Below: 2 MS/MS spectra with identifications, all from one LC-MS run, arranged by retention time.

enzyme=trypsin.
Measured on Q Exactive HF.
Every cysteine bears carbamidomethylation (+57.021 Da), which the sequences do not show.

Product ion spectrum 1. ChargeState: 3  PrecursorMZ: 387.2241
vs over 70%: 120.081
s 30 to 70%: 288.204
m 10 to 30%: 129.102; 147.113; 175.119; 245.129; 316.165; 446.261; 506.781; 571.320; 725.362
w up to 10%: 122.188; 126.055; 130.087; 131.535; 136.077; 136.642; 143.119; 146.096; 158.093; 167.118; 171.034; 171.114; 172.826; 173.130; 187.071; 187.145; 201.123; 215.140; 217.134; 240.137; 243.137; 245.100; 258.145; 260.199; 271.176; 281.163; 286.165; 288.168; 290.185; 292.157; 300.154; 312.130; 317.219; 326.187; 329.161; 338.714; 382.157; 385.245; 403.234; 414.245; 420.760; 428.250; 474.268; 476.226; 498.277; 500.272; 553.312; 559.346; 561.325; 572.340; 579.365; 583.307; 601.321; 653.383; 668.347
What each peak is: 147.113 = y1+, 129.102 = y1-H2O+, 446.261 = y4+, 559.346 = y5+, 130.087 = y1-NH3+, 317.219 = y3+, 428.250 = y4-H2O+, 601.321 = b5+, 583.307 = b5-H2O+, 500.272 = b4+, 300.154 = int. LEG, 258.145 = b2+, 240.137 = b2-H2O+, 498.277 = b9-H2O++, 260.199 = y2+, 292.157 = b5-H2O++
Suggested sequence: KEELTLEGIK
Reliability: 0.99
Modified residues: none; Error: +0.7 ppm; Observed mass: 1158.650 Da

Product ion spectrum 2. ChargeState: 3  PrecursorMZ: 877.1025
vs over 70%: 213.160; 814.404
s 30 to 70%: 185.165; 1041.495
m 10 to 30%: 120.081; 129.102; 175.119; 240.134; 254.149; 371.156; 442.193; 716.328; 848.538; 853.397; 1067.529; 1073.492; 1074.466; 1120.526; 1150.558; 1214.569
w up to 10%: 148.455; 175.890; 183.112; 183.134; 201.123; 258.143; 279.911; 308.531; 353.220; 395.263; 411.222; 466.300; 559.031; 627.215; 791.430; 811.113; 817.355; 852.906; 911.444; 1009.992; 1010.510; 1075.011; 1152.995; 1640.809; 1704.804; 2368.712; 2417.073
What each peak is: 213.160 = b2+, 185.165 = a2+, 1041.495 = y19-CH4SO++, 1073.492 = y19++, 371.156 = int. PSAD, 442.193 = int. PSADA, 129.102 = y1-H2O+, 1214.569 = y10+, 1067.529 = y9+, 120.081 = immonium F, 411.222 = y3+, 1704.804 = y14+, 852.906 = y14++, 395.263 = b4-H2O+, 911.444 = y7+, 1010.510 = y8+, 466.300 = b5-H2O+
Suggested sequence: VIISAPSADAPM[Oxidation]FVM[Oxidation]GVNEEKYTK
Reliability: 0.90
Modified residues: oxidation on M12 and oxidation on M15; Error: +1.6 ppm; Observed mass: 2628.286 Da